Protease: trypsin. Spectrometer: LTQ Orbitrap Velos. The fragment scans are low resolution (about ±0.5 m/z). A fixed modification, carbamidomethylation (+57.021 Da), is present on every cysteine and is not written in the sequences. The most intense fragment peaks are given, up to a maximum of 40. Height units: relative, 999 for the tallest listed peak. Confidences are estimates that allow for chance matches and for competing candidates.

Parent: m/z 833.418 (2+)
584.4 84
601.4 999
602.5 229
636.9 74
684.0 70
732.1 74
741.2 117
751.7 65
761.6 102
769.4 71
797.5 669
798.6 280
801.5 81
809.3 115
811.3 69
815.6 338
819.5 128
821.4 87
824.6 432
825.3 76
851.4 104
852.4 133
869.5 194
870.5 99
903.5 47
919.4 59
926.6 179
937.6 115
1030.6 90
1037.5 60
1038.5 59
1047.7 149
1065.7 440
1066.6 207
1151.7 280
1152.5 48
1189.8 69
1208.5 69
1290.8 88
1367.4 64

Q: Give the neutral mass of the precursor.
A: That works out to 1664.821 Da: (m/z − 1.00728) × 2.

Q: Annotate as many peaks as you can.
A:
y6: 601.4
y8: 797.5
b13: 1065.7
precursor-H2O++: 824.6
y8 isotope: 798.6
y12: 1151.7
y6 isotope: 602.5
b13 isotope: 1066.6
b11: 869.5
y9: 926.6
b13-H2O: 1047.7
b11-NH3: 852.4
y17++: 741.2
b11-H2O: 851.4
b11 isotope: 870.5
b16: 1290.8
a8 or y6-NH3: 584.4
y17-H2O++: 732.1
y18++: 769.4
y15++: 684.0
y13: 1208.5
y12 isotope: 1152.5

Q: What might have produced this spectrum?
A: KGGGGTGPGAEPVPGASNR
Estimated confidence: 0.99